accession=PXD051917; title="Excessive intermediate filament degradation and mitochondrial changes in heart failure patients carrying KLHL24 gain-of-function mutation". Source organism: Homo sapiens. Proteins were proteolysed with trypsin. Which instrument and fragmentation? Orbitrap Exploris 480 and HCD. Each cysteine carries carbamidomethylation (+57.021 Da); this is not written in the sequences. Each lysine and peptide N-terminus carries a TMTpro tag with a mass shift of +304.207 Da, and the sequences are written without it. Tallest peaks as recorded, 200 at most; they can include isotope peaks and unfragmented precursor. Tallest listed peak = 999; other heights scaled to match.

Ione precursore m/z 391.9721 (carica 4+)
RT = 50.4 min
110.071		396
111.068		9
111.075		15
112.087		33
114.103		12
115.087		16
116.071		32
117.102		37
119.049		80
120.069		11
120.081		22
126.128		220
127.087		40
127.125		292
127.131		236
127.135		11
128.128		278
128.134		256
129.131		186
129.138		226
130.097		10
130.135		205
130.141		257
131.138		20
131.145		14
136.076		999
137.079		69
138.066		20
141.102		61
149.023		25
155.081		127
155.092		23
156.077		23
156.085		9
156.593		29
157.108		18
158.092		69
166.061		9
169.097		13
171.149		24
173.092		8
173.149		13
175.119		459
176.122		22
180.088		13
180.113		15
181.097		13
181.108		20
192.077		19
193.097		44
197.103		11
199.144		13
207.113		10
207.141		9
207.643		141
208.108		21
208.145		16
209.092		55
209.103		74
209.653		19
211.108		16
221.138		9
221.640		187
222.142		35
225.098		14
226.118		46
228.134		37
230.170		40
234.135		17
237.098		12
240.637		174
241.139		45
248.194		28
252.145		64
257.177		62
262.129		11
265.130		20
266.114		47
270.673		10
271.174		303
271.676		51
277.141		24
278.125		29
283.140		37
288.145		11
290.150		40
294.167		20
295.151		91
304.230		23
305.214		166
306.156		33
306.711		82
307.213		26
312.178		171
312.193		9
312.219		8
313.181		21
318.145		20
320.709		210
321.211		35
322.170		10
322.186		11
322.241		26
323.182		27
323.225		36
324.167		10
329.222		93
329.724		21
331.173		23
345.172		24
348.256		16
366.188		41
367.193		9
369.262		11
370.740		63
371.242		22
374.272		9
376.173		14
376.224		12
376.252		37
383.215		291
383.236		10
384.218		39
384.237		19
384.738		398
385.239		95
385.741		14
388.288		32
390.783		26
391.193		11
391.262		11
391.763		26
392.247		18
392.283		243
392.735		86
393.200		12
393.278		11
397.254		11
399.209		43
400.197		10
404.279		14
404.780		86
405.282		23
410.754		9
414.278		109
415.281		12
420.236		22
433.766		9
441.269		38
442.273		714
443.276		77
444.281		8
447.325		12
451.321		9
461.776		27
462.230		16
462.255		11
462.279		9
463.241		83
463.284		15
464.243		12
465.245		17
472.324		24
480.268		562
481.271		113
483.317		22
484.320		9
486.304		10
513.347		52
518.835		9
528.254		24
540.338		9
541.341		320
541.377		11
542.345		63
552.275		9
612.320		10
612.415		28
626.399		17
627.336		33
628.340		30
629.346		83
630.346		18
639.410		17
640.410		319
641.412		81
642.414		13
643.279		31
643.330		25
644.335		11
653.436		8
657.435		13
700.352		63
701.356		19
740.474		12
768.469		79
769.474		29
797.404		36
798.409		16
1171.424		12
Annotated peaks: imm. H at 110.07, imm. H 13C at 111.08, imm. R-NH3 at 112.09, tag reporter at 126.13, int PG-CO at 127.09, tag reporter at 127.13, tag reporter at 127.13, tag reporter at 127.14, tag reporter at 128.13, tag reporter at 128.13, tag reporter at 129.13, tag reporter at 129.14, tag reporter at 130.14, tag reporter at 130.14, tag reporter at 131.14, tag reporter at 131.15, imm. Y at 136.08, imm. Y 13C at 137.08, int PA-CO at 141.10, int PG at 155.08, int PG 13C at 156.09, y2++ at 156.59, y1-H2O at 157.11, y1-NH3 at 158.09, int PA at 169.10, int VV-CO at 171.15, y1 at 175.12, y1 13C at 176.12, int AH-CO at 181.11, int VV at 199.14, int AH at 209.10, b1++ at 221.64, b1++ 13C at 222.14, int QP at 226.12, int VQ at 228.13, y4++ at 240.64, y4++ 13C at 241.14, b2++ at 271.17, b2++ 13C at 271.68, int QPG at 283.14, y2-H2O at 294.17, y2-NH3 at 295.15, cleaved tag at 305.21, int PAH at 306.16, y2 at 312.18, y2 13C at 313.18, int PGY at 318.15, b3++ at 320.71, b3++ 13C at 321.21, y5++ at 322.17, y3-NH3 at 366.19, y3-NH3 13C at 367.19, b4-NH3++ at 376.22, y3 at 383.22, y3 13C at 384.22, b4++ at 384.74, b4++ 13C at 385.24, b4++ 13C2 at 385.74, y7++ at 399.21, a1 at 414.28, a1 13C at 415.28, b1 at 442.27, b1 13C at 443.28, b1 13C2 at 444.28, b6++ at 461.78, y4-H2O at 462.26, b6++ 13C at 462.28, y4 at 480.27, y4 13C at 481.27, a2 at 513.35, b2 at 541.34, b2 13C at 542.35, a3 at 612.42, b3 at 640.41, b3 13C at 641.41, b3 13C2 at 642.41, y5 at 643.33, y5 13C at 644.34, y6 at 700.35, y6 13C at 701.36, a4 at 740.47, b4 at 768.47, b4 13C at 769.47, y7 at 797.40, y7 13C at 798.41
Candidate: HVVQPGYPAHR
Chance of being right: 99%
Competing matches: none in contention
Calculated mass: 1563.8595 Da; Mass error: -0.1 ppm; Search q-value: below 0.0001; From protein: Dephospho-CoA kinase domain-containing protein (DCAKD, Q8WVC6); Protein positions: 37-47; Species: Homo sapiens; Residues the ladder does not order: none